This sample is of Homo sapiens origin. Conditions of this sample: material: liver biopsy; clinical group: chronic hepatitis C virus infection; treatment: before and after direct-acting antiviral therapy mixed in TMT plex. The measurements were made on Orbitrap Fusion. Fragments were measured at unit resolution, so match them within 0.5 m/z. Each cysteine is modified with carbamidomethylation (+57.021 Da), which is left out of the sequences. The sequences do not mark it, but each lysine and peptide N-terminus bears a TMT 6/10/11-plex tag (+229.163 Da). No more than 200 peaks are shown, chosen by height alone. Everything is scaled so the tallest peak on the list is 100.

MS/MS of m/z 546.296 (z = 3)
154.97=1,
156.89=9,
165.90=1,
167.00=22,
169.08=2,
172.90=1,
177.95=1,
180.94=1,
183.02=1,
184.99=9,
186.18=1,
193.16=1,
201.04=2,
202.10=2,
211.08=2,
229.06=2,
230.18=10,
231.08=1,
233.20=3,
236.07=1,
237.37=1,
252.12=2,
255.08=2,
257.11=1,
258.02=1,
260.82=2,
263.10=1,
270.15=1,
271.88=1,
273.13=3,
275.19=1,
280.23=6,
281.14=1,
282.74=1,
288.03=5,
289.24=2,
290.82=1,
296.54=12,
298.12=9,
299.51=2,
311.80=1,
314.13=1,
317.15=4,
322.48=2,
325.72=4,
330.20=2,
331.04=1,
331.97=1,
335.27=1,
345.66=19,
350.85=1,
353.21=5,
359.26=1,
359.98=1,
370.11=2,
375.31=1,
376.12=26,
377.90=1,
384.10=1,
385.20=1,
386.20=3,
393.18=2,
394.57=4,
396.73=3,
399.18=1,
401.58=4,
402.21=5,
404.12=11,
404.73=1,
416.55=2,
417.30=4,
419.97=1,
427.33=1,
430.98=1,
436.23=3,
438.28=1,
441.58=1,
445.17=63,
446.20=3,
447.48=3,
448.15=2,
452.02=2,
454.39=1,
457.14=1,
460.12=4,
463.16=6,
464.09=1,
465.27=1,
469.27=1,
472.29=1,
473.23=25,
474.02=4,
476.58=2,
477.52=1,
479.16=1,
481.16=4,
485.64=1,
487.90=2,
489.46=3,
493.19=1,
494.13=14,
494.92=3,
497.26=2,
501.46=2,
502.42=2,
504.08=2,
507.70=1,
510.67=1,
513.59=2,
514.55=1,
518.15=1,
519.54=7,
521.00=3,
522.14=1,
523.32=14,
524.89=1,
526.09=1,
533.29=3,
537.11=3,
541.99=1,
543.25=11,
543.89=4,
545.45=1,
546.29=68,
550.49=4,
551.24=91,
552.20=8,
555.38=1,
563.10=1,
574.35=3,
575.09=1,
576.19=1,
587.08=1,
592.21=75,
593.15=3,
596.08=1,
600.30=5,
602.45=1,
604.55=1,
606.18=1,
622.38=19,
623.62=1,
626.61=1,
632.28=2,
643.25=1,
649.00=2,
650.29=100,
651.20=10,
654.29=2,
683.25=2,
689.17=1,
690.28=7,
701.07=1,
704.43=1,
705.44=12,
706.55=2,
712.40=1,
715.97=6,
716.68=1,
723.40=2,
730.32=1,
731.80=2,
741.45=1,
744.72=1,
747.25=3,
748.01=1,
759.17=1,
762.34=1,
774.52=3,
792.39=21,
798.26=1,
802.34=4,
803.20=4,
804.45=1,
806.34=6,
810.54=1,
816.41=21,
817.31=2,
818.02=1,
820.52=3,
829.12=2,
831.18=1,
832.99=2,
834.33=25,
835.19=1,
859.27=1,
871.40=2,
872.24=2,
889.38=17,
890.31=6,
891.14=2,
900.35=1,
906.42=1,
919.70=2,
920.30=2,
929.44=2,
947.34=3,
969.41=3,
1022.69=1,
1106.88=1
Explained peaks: y2+ +S[+79.9663]K 543.25 | y3+ +F 690.28 | y3++ 345.66 | y6++ +PSL 494.13 | y7++ +V 543.89 | b1+ +S 317.15 | b2+ +S 404.12 | b3+ +F 551.24 | b4+ +V 650.29 | b5+ +P 747.25 | b6+ +S 834.33 | y3-H3PO4+ 592.21 | y3-H3PO4++ 296.54 | y4-H3PO4+ 705.44 | y4-H3PO4++ 353.21 | y5-H3PO4+ 792.39 | y5-H3PO4++ 396.73 | y6-H3PO4+ 889.38 | b6-H2O+ 816.41 | b7-H2O+ 929.44 | a3+ 523.32 | y1+ or a2+ 376.12 | y2-H3PO4+ or y6-H3PO4++ 445.17 | b9-H2O++ or a4+ 622.38 | b3+ M+1 552.20 | y3-H3PO4+ M+1 593.15 | b4+ M+1 651.20 | y4-H3PO4+ M+1 706.55 | b6-H2O+ M+1 817.31 | b6+ M+1 835.19
ID: SSFVPSLFS[+79.9663]K [0.99]
Mods: phosphorylation on S9 | Chemical formula: C68[13C]8H120N13[15N]2O22P | Protein match: Caspase-7 (CASP7, P55210) | Position in protein: 29-38 | Taxon: Homo sapiens | Measured neutral mass: 1635.866 Da